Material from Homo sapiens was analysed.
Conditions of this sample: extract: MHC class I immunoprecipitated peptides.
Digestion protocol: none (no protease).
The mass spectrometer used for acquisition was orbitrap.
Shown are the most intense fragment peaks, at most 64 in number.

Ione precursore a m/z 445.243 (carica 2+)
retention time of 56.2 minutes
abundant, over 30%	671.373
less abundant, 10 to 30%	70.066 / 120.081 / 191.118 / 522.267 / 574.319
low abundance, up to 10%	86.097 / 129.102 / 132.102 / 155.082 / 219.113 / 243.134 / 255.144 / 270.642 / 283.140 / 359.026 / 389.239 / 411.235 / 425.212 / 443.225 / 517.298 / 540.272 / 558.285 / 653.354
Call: AFPGGAKEL
Conf.: 0.99
Not ruled out: n/a
Mods: none
Chemical formula: C41H64N10O12
Calculated monoisotopic mass: 888.4705 Da
Intensity explained: 82%
Protein: Cyclic AMP-dependent transcription factor ATF-6 beta (ATF6B, Q99941)
Observed mass: 888.471 Da
Residues the ladder does not order: A1-F2, G5-A6, K7-E8
Interpreted peaks: immonium P (70.066); immonium L/I (86.097); immonium F (120.081); y1 (132.102); PG internal (155.082); a2 (191.118); b2 (219.113); y2-H2O (243.134); PGGA internal (283.140); y3 (389.239); PGGAK internal (411.235); y5 (517.298); y6 (574.319); y7 (671.373)